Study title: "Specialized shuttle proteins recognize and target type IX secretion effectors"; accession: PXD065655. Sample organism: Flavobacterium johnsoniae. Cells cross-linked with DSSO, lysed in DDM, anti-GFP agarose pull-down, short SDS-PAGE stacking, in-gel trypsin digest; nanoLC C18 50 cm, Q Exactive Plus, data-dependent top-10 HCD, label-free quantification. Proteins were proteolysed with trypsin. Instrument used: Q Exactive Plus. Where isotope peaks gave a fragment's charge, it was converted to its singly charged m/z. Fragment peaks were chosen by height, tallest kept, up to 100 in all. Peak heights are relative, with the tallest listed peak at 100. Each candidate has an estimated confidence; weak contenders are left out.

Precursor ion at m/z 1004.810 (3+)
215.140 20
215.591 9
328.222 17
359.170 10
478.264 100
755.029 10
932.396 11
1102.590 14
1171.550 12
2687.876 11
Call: TILAQPFNYSTDETFNADYETIPYAK, about even
Assignments: 215.140 (b2), 328.222 (b3), 359.170 (int PFN), 478.264 (y4)